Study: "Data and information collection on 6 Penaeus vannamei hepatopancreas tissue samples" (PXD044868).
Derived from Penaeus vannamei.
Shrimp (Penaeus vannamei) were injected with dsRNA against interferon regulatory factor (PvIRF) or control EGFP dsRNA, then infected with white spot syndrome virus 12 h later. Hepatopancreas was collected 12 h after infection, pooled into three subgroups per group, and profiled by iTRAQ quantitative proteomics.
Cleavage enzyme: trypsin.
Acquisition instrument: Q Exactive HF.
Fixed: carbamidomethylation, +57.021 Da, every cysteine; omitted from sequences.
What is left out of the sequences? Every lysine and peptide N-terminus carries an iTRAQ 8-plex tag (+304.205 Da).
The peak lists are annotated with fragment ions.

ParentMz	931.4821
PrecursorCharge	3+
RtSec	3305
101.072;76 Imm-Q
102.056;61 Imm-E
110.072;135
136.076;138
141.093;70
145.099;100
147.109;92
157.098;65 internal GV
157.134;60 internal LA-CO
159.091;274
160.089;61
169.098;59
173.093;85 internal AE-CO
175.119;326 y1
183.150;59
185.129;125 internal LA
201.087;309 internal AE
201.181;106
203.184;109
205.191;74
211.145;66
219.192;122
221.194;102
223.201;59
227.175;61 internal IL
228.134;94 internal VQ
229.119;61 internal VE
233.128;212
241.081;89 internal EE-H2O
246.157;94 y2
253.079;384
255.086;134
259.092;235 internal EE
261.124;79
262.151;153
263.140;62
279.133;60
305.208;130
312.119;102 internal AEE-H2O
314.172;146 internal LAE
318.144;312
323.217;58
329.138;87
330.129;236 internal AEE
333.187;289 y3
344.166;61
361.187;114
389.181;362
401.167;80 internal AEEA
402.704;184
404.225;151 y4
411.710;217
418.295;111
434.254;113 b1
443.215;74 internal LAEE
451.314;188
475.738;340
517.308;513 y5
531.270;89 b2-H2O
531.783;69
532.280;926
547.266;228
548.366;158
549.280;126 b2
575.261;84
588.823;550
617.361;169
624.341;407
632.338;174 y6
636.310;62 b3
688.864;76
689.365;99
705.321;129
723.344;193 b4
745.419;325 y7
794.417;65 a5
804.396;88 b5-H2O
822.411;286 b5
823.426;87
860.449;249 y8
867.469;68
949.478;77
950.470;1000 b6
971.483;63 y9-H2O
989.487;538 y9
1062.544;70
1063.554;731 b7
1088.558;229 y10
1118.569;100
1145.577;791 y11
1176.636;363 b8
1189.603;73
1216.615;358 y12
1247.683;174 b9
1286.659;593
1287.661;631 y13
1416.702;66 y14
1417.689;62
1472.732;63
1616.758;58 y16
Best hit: EDSSVQILAEEAAGVEDLDLASAR 99%
Modifications: only the fixed ones
Calculated monoisotopic mass: 2791.4030 Da
Precursor error: +7.7 ppm
Bonds covered: 23 of 23
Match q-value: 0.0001
Source protein: F-ATPase delta subunit (C7M84_009298, H9LFA4)
Neutral mass: 2791.424 Da
Order taken from the database: none